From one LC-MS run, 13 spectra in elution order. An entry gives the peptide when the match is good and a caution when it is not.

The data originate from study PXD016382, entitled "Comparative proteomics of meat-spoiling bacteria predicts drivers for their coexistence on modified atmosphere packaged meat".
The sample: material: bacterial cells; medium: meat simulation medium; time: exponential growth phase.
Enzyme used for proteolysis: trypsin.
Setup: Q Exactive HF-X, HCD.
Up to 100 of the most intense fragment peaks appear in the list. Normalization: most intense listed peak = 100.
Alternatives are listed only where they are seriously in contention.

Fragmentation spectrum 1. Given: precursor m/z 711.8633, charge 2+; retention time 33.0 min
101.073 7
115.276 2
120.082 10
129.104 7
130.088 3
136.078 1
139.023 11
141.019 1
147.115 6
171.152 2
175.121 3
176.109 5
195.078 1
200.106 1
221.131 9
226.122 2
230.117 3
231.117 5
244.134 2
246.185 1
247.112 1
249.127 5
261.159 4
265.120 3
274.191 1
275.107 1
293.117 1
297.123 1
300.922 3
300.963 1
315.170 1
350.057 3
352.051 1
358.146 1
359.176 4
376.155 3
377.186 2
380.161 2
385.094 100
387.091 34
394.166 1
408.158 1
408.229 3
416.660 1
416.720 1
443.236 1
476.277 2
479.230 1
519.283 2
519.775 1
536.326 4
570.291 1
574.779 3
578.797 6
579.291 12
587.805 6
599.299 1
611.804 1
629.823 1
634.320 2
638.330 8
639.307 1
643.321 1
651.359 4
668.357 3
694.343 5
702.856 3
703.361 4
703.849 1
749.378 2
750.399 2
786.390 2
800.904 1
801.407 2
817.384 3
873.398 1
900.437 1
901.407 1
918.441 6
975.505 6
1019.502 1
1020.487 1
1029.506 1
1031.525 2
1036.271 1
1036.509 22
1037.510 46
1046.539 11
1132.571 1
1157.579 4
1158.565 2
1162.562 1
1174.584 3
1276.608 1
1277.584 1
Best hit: FTQAD[Dehydrated]GAVDKFNK
Estimated confidence: favoured
Peak labels: y11-NH3++ (579.29), y10 (1046.54), imm. F (120.08), a2 (221.13), y12++ (638.33), y1-H2O (129.10), imm. Q (101.07), y1 (147.12), y11-H2O++ (578.80), y11++ (587.81), y9 (975.51), b2 (249.13), b2-H2O (231.12), y2 (261.16), y4 (536.33), prec-H2O++ isotope (703.36), y11-NH3 (1157.58), y5 (651.36), b3-H2O (359.18), y3 (408.23), prec-H2O++ (702.86), y1-NH3 (130.09), b3 (377.19), y2-NH3 (244.13), y5-NH3 (634.32), internal QAD[Dehydrated] (297.12), b11 (1162.56), y10-NH3 (1029.51), b12 (1276.61), y12-NH3++ (629.82)

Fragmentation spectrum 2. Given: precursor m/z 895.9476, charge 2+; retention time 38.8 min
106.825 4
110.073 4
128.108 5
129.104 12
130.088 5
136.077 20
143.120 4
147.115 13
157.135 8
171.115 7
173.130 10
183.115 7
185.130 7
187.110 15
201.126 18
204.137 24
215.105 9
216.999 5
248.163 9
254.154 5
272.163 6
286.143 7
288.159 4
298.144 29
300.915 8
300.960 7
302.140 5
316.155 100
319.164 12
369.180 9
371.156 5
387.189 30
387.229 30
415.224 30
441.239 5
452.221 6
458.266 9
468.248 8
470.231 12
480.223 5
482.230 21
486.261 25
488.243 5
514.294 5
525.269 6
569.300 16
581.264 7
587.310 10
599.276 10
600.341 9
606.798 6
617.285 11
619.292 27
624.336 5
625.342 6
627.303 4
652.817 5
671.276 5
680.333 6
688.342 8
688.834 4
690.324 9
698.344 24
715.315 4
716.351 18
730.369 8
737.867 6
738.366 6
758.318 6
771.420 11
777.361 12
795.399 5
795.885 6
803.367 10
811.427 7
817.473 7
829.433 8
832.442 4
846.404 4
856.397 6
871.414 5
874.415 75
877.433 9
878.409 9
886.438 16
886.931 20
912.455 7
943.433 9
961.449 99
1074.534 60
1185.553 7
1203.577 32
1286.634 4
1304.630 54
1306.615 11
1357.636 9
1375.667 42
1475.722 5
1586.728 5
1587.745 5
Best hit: VTDVATEISPSAHYDGK selected as M+1
Estimated confidence: secure
Peak labels: b3 (316.16), y9 (961.45), y8 (874.42), y10 (1074.53), y12 (1304.63), y13 (1375.67), y11 (1203.58), a4 (387.23), internal TDVA (387.19), b4 (415.22), b3-H2O (298.14), y5 (619.29), b5 (486.26), y2 (204.14), b7-H2O (698.34), y4 (482.23), prec-NH3++ (886.93), imm. Y (136.08), b2 (201.13), b7 (716.35), prec-H2O++ (886.44), b6-H2O (569.30), y2-NH3 (187.11), y1 (147.12), y3 (319.16), y1-H2O (129.10), y7 (777.36), a2 (173.13), b6 (587.31), a5 (458.27), y9-H2O (943.43), internal DV (215.11), y6 (690.32), y13++ (688.34), b8 (829.43), b5-H2O (468.25), b8-H2O (811.43), internal DVA (286.14), internal VA (171.12), b2-H2O (183.12), y8-H2O (856.40), y14++ isotope (738.37), internal VAT (272.16), y14++ (737.87), y3-NH3 (302.14), y12++ (652.82), y1-NH3 (130.09), internal VAT-H2O (254.15), a3 (288.16), internal VA-CO (143.12), imm. H (110.07)

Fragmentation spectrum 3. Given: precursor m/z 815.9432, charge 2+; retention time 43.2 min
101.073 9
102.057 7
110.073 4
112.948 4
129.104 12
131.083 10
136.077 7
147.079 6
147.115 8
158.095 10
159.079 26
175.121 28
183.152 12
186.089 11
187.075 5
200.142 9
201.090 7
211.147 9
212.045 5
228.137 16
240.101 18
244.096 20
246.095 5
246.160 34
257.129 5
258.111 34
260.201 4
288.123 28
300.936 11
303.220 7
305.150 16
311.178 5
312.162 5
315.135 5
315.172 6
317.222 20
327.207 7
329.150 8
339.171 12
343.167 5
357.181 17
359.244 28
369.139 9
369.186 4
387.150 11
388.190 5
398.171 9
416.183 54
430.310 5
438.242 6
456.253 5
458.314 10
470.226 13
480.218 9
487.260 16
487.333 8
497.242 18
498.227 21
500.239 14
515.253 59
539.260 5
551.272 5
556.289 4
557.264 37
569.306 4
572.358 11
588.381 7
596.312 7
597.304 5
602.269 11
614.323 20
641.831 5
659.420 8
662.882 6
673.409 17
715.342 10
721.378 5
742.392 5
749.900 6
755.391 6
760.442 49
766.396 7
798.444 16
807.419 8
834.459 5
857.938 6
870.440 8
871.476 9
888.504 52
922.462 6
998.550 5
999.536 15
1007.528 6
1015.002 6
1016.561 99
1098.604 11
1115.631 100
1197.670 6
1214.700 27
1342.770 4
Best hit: SAEQVVQQSTNVIAR selected as M+1
Estimated confidence: secure
Peak labels: y10 (1115.63), y9 (1016.56), b5 (515.25), b4 (416.18), y8 (888.50), y7 (760.44), y2 (246.16), internal EQ (258.11), y1 (175.12), b3 (288.12), y3 (359.24), y11 (1214.70), b2 (159.08), b5-NH3 (498.23), b6 (614.32), internal EQ-H2O (240.10), b5-H2O (497.24), y6 (673.41), internal EQV (357.18), a5 (487.26), internal QV (228.14), y9-NH3 (999.54), internal EQV-H2O (339.17), y5 (572.36), y10-NH3 (1098.60), y1-NH3 (158.10), y4 (458.31), a2 (131.08), b4-H2O (398.17), y8-NH3 (871.48), imm. Q (101.07), internal QV-CO (200.14), b8 (870.44), internal AEQ (329.15), imm. E (102.06), b6-H2O (596.31), internal QVV (327.21), internal AE (201.09), internal TNV (315.17), y12-H2O++ (662.88), y11-NH3 (1197.67), y9-H2O (998.55), internal EQVV (456.25), a4 (388.19), internal QQ (257.13), y12 (1342.77)

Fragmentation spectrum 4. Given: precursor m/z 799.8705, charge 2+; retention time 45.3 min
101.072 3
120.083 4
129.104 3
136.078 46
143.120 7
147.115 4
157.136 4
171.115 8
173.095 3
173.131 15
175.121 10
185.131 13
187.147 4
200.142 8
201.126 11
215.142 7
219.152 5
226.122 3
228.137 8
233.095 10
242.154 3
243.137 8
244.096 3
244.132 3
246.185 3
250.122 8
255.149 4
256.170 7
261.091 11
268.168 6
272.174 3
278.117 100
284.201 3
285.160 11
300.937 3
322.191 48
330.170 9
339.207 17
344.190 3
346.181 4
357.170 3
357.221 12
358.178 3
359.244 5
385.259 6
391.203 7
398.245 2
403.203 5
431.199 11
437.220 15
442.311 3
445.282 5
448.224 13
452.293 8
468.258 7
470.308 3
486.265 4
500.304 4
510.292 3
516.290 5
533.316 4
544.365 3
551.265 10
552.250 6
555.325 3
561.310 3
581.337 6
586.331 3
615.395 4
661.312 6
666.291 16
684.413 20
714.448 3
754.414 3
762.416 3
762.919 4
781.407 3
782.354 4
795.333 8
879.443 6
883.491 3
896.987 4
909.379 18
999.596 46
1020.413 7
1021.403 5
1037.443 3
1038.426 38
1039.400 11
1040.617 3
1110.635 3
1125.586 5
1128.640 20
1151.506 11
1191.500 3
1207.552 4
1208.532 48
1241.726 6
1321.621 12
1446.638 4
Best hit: YNIGIENENN[Deamidated]DFR
Estimated confidence: uncertain
Lower-ranked matches: YNIGIENEN[Deamidated]NDFR - outside chance
Same sequence; the site is what is uncertain.
Peak labels for the leading candidate: b2 (278.12), y2 (322.19), y10 (1208.53), imm. Y (136.08), y8 (1038.43), y7 (909.38), y5 (666.29), y3 (437.22), b4 (448.22), y11 (1321.62), internal NIG (285.16), y9 (1151.51), b4-NH3 (431.20), b2-NH3 (261.09), y1 (175.12), a2 (250.12), internal NI (228.14), internal NI-CO (200.14), y6 (795.33), internal IE (243.14), internal IG (171.12), b3 (391.20), internal IE-CO (215.14), y8-H2O (1020.41), internal IG-CO (143.12), y11++ (661.31), y4 (552.25), y8-NH3 (1021.40), a5 (533.32), imm. F (120.08), internal EN (244.10), y10-NH3 (1191.50), b5 (561.31), internal IGI (284.20), internal NIGI (398.25)

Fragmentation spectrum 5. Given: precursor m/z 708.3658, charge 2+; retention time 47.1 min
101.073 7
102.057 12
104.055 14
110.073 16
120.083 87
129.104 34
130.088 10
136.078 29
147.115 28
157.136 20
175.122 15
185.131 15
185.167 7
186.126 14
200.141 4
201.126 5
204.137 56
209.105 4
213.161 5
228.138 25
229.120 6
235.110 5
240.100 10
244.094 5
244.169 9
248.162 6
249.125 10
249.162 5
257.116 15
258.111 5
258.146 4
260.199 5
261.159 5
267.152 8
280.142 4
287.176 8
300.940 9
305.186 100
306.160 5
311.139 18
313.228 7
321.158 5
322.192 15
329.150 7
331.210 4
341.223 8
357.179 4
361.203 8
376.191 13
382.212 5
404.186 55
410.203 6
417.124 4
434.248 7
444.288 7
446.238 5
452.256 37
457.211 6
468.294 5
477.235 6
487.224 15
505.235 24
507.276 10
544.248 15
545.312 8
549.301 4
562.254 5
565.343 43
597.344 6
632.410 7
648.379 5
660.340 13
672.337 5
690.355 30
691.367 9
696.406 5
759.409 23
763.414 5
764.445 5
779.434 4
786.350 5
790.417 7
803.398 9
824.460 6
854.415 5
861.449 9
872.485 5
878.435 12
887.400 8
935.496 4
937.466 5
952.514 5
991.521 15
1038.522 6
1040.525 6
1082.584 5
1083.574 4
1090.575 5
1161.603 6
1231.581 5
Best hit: AIADEIAENIN[Deamidated]NK
Estimated confidence: uncertain
Lower-ranked matches: AIADEIAENINN[Deamidated]K - outside chance; AIADEIAEN[Deamidated]INNK - outside chance
Same sequence; the site is what is uncertain.
Peak labels for the leading candidate: y1-H2O (129.10), y1 (147.12), a2 (157.14), b2 (185.13), y3 (376.19), imm. E (102.06), y1-NH3 (130.09), y7 (803.40), y2 (261.16)

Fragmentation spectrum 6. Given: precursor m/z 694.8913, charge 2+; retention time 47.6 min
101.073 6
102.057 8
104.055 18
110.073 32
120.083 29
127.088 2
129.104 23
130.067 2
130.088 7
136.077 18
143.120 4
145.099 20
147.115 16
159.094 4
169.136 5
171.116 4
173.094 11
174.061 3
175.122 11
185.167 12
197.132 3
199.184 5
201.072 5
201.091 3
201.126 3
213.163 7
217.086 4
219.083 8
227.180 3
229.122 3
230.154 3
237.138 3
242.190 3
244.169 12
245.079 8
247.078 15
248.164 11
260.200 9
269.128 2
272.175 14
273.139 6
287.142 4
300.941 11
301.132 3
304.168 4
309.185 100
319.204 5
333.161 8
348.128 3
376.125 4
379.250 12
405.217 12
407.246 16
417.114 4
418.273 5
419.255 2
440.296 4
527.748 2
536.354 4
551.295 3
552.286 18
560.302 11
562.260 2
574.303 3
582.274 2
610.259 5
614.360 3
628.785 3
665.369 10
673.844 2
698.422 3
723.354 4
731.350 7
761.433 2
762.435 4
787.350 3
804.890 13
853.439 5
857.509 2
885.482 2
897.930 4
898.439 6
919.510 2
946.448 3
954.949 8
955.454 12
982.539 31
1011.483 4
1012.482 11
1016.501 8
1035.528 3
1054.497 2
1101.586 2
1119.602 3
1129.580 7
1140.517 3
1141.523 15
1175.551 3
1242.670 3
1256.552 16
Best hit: GLVHPAYDYILK
Estimated confidence: secure
Peak labels: imm. H (110.07), y8 (982.54), y1-H2O (129.10), imm. Y (136.08), b4 (407.25), y1 (147.12), a4 (379.25), y9++ (560.30), y2 (260.20), b9 (1016.50), y1-NH3 (130.09), b10 (1129.58), b8 (853.44), internal PAYDY (610.26), b2 (171.12), y4 (536.35), a2 (143.12), y9 (1119.60), a3 (242.19), b11 (1242.67), y9-H2O++ (551.30), y9-H2O (1101.59), y7 (885.48)

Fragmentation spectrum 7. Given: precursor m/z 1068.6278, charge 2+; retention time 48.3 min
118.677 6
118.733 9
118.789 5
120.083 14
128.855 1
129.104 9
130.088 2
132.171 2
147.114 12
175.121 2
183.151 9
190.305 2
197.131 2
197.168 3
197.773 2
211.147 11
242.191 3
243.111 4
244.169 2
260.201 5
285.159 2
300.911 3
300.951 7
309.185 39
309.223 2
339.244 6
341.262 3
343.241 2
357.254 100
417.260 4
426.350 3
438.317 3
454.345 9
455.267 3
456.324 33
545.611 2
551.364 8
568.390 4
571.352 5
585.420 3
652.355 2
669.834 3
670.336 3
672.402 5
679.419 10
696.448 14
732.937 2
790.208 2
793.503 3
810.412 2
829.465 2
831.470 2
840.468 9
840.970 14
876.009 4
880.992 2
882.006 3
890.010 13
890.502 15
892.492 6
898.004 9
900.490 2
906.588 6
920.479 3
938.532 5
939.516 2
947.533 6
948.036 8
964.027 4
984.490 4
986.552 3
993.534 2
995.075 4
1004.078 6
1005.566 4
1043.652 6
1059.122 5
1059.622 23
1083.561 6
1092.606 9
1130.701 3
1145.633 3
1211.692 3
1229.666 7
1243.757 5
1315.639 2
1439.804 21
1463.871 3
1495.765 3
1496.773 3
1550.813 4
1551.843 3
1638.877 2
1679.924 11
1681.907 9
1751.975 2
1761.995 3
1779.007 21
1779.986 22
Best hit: KLVLNQPIHSLGYTDVPLK selected as M+1
Estimated confidence: secure
Peak labels: y3 (357.25), y4 (456.32), prec-NH3++ (1059.62), y13 (1439.80), b16 (1779.01), b6 (696.45), b15++ isotope (840.97), b16++ (890.01), y1 (147.11), internal PI (211.15), b15 (1679.92), b6-NH3 (679.42), b15++ (840.47), internal PI-CO (183.15), y10 (1092.61), y16++ (898.00), b4 (454.35), y15 (1681.91), y1-H2O (129.10), y17++ isotope (948.04), b5-NH3 (551.36), y11 (1229.67), b9 (1043.65), y18++ (1004.08), b8 (906.59), y3-H2O (339.24), y17++ (947.53), y8 (892.49), y6 (672.40), b11 (1243.76), y2 (260.20), b17++ (938.53), y5 (571.35), prec-H2O++ (1059.12), b18++ (995.08), b5 (568.39), internal NQ (243.11), y9 (1005.57), a4 (426.35), b3 (341.26), b18-NH3++ (986.55), b7 (793.50), b2 (242.19), internal VLNQ (455.27), internal VP (197.13), b16-H2O++ (880.99), b15-H2O++ (831.47), y1-NH3 (130.09)

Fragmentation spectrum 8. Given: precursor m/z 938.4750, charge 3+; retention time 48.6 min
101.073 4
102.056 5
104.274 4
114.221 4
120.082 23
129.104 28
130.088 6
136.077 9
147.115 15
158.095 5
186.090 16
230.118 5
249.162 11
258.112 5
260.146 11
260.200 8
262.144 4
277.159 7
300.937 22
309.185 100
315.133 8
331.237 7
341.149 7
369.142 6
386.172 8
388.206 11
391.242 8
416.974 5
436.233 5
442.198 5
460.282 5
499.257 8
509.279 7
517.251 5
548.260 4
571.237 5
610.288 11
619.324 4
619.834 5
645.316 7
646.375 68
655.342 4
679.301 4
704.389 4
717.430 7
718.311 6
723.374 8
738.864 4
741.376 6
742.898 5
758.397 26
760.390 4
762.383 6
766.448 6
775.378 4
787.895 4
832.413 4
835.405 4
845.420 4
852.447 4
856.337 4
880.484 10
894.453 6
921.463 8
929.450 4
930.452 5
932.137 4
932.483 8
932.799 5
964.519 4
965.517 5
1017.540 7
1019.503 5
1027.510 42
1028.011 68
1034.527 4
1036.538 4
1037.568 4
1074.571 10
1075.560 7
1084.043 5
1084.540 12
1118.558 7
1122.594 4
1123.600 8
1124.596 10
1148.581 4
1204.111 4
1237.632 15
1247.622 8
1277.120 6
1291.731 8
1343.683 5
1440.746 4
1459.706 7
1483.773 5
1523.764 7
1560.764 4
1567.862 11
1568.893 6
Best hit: MKQEQIPDQTEFVYGHYASVEALK selected as M+2
Estimated confidence: secure
Peak labels: y18++ isotope (1028.01), y6 (646.38), y18++ (1027.51), y1-H2O (129.10), b6 (758.40), imm. F (120.08), b3-NH3++ (186.09), y11 (1237.63), y1 (147.12), y19++ isotope (1084.54), b2 (260.15), b3 (388.21), y8 (880.48), y10 (1074.57), imm. Y (136.08), y2 (260.20), y16++ (921.46), internal QEQ (386.17), internal QEQI (499.26), internal PDQ (341.15), b5 (645.32), y9++ (509.28), y3 (331.24), y7 (717.43), y9 (1017.54), b6-NH3 (741.38), y1-NH3 (130.09), internal PDQTEF (718.31), internal PDQT (442.20), y19++ (1084.04), b4 (517.25), y13 (1483.77), y4 (460.28), imm. E (102.06), y11++ (619.32), imm. Q (101.07), prec-NH3+++ (932.14), b13++ (787.90)

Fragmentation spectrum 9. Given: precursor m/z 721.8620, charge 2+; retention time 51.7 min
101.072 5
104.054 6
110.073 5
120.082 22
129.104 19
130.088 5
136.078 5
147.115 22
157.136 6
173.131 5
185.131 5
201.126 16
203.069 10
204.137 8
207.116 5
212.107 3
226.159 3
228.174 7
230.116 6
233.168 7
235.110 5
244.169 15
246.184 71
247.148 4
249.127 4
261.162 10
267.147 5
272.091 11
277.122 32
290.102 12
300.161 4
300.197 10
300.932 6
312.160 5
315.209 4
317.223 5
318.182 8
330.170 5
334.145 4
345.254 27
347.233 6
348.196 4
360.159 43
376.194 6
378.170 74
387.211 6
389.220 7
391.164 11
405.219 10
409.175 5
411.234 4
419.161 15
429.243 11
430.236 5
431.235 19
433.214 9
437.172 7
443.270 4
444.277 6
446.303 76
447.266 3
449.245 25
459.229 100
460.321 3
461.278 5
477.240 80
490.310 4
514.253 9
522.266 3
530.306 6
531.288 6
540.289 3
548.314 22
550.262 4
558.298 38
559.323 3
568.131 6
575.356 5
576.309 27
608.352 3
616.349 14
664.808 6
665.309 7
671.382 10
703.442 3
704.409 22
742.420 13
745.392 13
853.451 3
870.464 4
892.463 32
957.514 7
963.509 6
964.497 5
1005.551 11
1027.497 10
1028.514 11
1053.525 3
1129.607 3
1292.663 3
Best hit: SDSFIFEGGLANGK selected as M+1
Estimated confidence: secure
Peak labels: y9 (892.46), imm. F (120.08), y1 (147.12), y1-H2O (129.10), b4-H2O (419.16), y7 (616.35), y8 (745.39), b3 (290.10), y10 (1005.55), b3-H2O (272.09), b2 (203.07), y2 (204.14), y3 (318.18), b4 (437.17), y4 (389.22), a4 (409.18), y1-NH3 (130.09), b5 (550.26), a5 (522.27), y6 (559.32)

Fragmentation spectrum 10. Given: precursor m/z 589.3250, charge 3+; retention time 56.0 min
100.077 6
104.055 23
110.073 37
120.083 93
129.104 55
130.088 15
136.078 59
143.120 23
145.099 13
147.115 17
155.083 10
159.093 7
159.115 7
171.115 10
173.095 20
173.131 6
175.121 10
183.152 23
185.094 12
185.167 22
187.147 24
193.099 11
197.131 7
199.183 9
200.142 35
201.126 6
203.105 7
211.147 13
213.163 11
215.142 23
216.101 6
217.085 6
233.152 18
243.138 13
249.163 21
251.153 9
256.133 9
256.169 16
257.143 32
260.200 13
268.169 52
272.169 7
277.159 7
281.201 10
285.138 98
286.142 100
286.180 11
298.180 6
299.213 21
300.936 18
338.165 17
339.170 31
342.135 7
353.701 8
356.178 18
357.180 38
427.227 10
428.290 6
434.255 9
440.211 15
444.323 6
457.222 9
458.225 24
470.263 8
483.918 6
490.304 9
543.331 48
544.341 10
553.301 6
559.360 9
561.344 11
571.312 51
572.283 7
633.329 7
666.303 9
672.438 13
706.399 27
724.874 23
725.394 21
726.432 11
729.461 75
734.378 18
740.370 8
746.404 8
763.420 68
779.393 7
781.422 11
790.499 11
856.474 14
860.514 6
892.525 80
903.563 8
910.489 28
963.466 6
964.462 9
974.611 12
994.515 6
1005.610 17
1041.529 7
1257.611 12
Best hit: no reliable match

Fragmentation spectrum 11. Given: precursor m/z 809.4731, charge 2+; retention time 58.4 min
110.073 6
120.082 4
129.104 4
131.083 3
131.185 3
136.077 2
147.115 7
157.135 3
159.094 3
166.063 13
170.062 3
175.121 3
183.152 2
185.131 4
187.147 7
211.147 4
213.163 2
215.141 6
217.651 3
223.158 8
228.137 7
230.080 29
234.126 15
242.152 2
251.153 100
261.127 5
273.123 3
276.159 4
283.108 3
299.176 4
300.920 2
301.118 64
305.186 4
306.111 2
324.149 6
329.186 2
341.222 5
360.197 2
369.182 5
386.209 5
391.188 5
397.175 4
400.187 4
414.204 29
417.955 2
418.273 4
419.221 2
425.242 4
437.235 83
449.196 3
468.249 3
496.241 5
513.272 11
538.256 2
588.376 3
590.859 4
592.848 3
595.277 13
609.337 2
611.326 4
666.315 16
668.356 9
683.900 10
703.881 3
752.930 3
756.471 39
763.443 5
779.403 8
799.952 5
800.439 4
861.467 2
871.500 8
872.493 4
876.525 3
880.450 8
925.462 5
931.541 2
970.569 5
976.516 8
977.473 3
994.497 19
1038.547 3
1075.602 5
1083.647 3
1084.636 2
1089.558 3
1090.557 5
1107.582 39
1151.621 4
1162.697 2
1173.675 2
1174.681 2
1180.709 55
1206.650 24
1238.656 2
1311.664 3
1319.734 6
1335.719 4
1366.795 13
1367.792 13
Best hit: LHWPLVDPAGIIGTK selected as M+1
Estimated confidence: secure
Peak labels: b2 (251.15), b3 (437.24), y12 (1180.71), y8 (756.47), y13 isotope (1367.79), y13 (1366.80), y13++ (683.90), a2 (223.16), y9 (871.50), y1 (147.12), internal HW (324.15), imm. H (110.07), internal GIIG (341.22), y10 (970.57), y3 (305.19), y4 (418.27), y1-H2O (129.10), y12++ (590.86), internal PLVD (425.24), internal PL (211.15), imm. W (159.09), y6 (588.38), y11 (1083.65), internal PL-CO (183.15), internal LV (213.16), internal AGI (242.15), b7 (861.47), b3-H2O (419.22), y12-H2O (1162.70)

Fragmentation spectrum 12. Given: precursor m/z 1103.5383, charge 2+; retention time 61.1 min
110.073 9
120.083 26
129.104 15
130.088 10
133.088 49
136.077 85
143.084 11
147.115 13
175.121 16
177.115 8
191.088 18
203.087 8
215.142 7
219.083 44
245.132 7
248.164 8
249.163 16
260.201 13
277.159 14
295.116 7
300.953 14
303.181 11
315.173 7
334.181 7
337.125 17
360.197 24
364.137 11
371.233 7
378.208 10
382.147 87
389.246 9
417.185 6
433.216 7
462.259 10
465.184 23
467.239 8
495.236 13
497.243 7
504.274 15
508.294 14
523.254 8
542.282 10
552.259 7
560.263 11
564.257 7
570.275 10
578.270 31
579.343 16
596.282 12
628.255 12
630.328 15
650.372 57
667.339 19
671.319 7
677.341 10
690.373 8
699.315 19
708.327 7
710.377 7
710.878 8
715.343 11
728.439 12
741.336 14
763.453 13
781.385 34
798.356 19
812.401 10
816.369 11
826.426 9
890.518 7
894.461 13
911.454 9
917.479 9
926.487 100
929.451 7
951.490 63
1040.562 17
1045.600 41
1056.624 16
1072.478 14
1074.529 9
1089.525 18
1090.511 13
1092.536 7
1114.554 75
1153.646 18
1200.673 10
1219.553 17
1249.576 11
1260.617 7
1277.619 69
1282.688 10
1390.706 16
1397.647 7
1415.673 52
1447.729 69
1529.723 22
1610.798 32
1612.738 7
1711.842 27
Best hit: MAVDFLNPVFNNELSD[Dehydrated]DQR
Estimated confidence: outside chance
Lower-ranked matches: MAVDFLNPVFNNELSDD[Dehydrated]QR - outside chance; MAVDFLNPVFNNELS[Dehydrated]DDQR - outside chance
Same sequence; the site is what is uncertain.
Peak labels for the leading candidate: y12 (1415.67), imm. F (120.08), y13 (1529.72), y10 (1219.55), y1 (175.12), y9 (1072.48), y2 (303.18), y6 (715.34), b6 (677.34), b2 (203.09), b5 (564.26), b4 (417.19)

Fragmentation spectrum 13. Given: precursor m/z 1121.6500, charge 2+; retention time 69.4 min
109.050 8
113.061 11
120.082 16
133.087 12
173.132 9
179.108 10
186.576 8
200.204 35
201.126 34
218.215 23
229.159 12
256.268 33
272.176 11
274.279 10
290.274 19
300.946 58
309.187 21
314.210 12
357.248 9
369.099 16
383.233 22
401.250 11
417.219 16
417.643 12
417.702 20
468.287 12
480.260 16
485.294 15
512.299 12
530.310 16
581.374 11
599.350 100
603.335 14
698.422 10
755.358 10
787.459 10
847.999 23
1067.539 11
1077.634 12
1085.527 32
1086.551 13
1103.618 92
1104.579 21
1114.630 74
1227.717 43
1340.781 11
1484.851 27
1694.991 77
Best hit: SLISFPIGSILPMVAISLMPR
Estimated confidence: secure
Peak labels: y16 (1694.99), y10 (1114.63), y11 (1227.72), b2 (201.13), y14 (1484.85), y16++ (848.00), b4-H2O (383.23), imm. F (120.08), b5-H2O (530.31), y5 (603.34), internal PMVAI (512.30), b3 (314.21), internal PIGSI (468.29), internal PIGSIL (581.37), y2 (272.18), y12 (1340.78), b4 (401.25), y7 (787.46), y6-H2O (698.42), a2 (173.13)